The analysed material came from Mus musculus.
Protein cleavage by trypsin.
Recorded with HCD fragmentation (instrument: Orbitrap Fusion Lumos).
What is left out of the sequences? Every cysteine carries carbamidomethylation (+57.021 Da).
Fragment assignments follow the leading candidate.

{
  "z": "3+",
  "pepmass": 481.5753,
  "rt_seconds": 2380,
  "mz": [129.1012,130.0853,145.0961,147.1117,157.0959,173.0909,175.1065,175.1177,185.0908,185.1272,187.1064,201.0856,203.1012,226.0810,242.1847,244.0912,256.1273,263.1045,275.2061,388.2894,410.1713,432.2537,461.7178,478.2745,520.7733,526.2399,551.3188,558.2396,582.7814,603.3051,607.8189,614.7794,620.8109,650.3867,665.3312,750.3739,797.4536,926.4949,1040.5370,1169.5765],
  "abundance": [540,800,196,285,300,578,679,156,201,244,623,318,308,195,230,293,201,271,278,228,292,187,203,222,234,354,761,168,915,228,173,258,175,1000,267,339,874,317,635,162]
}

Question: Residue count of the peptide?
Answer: Number of residues: 12.

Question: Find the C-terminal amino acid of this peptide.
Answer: It is lysine (K).

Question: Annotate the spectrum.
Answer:
- 129.10: y1-H2O+
- 130.09: y1-NH3+
- 145.10: int. TA-CO
- 147.11: y1+
- 173.09: int. TA
- 175.11: a2+
- 185.09: b2-H2O+
- 201.09: int. AE
- 203.10: b2+
- 226.08: int. EN-H2O
- 242.18: int. LK
- 244.09: int. EN
- 256.13: b3-H2O+
- 263.10: int. VM[Dioxidation]
- 275.21: y2+
- 388.29: y3+
- 410.17: int. FVM[Dioxidation]
- 520.77: y8++
- 551.32: y4+
- 620.81: y10++
- 650.39: y5+
- 797.45: y6+
- 926.49: y7+
- 1040.54: y8+
- 1169.58: y9+

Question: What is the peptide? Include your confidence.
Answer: TTAENEFVM[Dioxidation]LKK
Posterior probability: 0.90